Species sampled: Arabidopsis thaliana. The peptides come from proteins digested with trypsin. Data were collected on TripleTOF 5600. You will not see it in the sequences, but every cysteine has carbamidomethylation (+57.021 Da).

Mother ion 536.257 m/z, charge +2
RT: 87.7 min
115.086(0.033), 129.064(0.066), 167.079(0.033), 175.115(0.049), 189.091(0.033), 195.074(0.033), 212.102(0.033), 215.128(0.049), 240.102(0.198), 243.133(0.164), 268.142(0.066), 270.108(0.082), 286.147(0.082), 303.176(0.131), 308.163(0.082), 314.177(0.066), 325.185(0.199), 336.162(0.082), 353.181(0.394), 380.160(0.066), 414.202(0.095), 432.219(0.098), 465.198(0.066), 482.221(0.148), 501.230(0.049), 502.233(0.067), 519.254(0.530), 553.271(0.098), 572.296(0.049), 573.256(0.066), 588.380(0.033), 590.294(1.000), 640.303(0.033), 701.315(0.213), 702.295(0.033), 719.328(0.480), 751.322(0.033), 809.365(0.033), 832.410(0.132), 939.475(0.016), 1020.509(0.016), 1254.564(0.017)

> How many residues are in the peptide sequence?
Length: 9 residues.

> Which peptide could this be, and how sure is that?
[Gln->pyro-Glu]-QQLEASEQR
Match probability: 0.99

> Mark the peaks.
590.294 [y5] | 519.254 [y4] | 719.328 [y6] | 353.181 [b3] | 701.315 [y6-H2O] | 325.185 [a3] | 240.102 [b2] | 243.133 [internal LE] | 482.221 [b4] | 832.410 [y7] | 303.176 [y2] | 432.219 [y3] | 553.271 [b5] | 414.202 [y3-H2O] | 286.147 [y2-NH3] | 502.233 [y4-NH3] | 465.198 [b4-NH3] | 573.256 [y5-NH3] | 175.115 [y1] | 212.102 [a2] | 640.303 [b6] | 702.295 [y6-NH3] | 751.322 [b7-H2O]

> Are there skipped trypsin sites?
The peptide contains none.

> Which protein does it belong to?
COP1-interactive protein 1 (CIP1, F4JZY1), residues 266 to 274; the same sequence is also encoded elsewhere (other genes: 4).

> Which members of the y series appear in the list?
y1, y2, y3, y4, y5, y6 and y7.